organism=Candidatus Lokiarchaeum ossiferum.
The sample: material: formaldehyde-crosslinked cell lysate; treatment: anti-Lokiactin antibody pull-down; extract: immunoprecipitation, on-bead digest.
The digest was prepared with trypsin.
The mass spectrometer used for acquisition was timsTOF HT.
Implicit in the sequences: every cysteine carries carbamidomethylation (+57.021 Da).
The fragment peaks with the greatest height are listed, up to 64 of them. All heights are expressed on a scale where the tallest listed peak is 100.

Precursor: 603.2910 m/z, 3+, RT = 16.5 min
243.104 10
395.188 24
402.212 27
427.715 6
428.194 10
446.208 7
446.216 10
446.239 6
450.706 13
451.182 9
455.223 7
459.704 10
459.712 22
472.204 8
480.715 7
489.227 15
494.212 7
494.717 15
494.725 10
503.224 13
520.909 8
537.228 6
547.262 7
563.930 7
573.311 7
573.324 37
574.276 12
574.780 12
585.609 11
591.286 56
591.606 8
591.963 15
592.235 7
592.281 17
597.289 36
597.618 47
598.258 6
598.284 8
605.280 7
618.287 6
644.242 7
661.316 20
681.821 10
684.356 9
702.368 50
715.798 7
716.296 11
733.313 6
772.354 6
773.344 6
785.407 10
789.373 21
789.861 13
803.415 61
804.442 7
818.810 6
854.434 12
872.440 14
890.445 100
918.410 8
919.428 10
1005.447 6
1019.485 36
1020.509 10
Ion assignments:
m/z 573.324: y5+
m/z 702.368: y6+ +E
m/z 803.415: y7+ +T
m/z 402.212: y7++
m/z 890.445: y8+ +S
m/z 1019.485: y9+ +E
m/z 574.276: y10++ +Q
m/z 681.821: y12++ +TN
m/z 789.861: y14++ +TD
m/z 446.216: b4+
m/z 547.262: b5+ +T
m/z 661.316: b6+ +N
m/z 789.373: b7+ +Q
m/z 395.188: b7++
m/z 918.410: b8+ +E
m/z 459.712: b8++
m/z 1005.447: b9+ +S
m/z 503.224: b9++
m/z 733.313: b13++
m/z 684.356: y6-H2O+
m/z 785.407: y7-H2O+
m/z 872.440: y8-H2O+
m/z 772.354: b7-NH3+
m/z 450.706: b8-H2O++
m/z 494.717: b9-NH3++
m/z 773.344: b14-NH3++
m/z 597.289: prec-H2O+++
m/z 597.618: prec-NH3+++
m/z 574.780: y10++ M+1
Peptide: TKTDTNQESTEETPVK - confident
Calculated monoisotopic mass: 1806.8483 Da | Bond coverage: 10 of 15 | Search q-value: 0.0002 | Protein: Gelsolin-like domain-containing protein (NEF87_000666, A0ABY6HLJ2) | Protein positions: 306-321 | Protein's organism: Candidatus Lokiarchaeum | Observed mass: 1806.851 Da | Residues the ladder does not order: T1-K2, T3-D4, E12-T13, P14-K16